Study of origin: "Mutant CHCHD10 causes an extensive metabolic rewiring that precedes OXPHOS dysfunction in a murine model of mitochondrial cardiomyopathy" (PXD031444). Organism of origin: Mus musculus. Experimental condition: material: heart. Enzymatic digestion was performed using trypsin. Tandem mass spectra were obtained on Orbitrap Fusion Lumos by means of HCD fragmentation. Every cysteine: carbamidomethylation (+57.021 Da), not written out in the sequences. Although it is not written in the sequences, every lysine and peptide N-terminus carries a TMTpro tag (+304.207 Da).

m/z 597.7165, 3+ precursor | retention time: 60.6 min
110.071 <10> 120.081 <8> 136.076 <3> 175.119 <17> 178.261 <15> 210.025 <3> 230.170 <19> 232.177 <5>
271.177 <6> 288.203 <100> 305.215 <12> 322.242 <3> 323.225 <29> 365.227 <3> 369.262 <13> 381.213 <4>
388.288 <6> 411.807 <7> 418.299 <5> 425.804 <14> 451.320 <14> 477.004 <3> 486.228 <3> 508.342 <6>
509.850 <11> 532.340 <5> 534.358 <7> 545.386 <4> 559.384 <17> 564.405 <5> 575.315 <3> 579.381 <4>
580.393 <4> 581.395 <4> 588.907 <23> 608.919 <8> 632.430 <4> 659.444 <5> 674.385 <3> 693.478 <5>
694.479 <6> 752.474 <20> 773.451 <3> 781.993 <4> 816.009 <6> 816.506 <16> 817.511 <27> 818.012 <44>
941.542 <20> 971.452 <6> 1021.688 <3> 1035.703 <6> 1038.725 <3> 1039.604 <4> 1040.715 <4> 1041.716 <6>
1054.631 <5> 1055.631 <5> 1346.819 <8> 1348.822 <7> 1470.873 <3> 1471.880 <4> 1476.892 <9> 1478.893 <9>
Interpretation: KLPAVVTADLR (firm, 99%)
PTMs: only the fixed ones
Molecular formula: C69[13C]14H145N17[15N]4O21
Calculated mass: 1790.1275 Da
Precursor mass error: +0.1 ppm
Matched intensity: 41%
Backbone bonds with an ion: 8 of 10
Precursor neutral mass: 1790.128 Da
Peptide ends: one end was not made by the enzyme
Assignments: {"y2": 288.20, "b9²⁺": 752.47, "y9": 941.54, "b5²⁺": 559.38, "y1": 175.12, "b2²⁺": 425.80, "b1²⁺": 369.26, "tag ion": 305.22, "b4²⁺": 509.85, "b6²⁺": 608.92, "y2-NH3": 271.18, "b7²⁺": 659.44, "y10 iso1": 1055.63, "y10": 1054.63, "y7": 773.45, "y6": 674.39, "y5": 575.32}